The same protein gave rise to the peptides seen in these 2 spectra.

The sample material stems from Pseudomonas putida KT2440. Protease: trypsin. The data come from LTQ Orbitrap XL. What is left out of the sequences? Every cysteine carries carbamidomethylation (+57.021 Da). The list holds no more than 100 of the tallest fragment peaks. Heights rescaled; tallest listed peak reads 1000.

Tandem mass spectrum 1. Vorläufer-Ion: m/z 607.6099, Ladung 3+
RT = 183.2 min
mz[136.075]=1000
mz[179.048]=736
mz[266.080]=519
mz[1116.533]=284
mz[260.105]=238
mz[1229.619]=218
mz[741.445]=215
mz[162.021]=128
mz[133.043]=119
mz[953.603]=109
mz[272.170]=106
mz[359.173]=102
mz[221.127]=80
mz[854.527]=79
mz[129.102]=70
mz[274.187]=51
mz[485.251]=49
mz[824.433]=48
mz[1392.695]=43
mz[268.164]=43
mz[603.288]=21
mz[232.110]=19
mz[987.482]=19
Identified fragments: 179.048 = y1; 266.080 = y2; 485.251 = b4; 824.433 = b7; 987.482 = b8; 1116.533 = b9; 1229.619 = b10; 1392.695 = b11; 221.127 = a2; 133.043 = imm(C(cam)); 136.075 = imm(Y)
Putative peptide: TFVHPLEYELYYSC
Probability: 99%

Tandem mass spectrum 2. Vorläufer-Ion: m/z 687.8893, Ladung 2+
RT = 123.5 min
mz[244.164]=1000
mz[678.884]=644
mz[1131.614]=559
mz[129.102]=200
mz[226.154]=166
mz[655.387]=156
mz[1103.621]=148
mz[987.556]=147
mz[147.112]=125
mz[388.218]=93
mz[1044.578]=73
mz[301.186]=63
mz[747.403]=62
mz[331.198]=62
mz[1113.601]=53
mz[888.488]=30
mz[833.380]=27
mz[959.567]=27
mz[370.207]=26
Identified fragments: 147.112 = y1; 244.164 = y2; 331.198 = y3; 388.218 = y4; 747.403 = y7; 888.488 = b8; 987.556 = b9; 1044.578 = b10; 1131.614 = b11; 129.102 = y1-H2O; 226.154 = y2-H2O; 370.207 = y4-H2O; 1113.601 = b11-H2O; 959.567 = a9; 1103.621 = a11; 678.884 = precursor-H2O²⁺
Putative peptide: SASIRIPYVGSPK
Probability: 99%

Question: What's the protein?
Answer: Glutamine synthetase (glnA, Q88CY3).

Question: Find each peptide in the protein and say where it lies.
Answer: SASIRIPYVGSPK (340-352), TFVHPLEYELYYSC (455-468).

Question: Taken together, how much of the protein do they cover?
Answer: Coverage 6% (27/468 residues).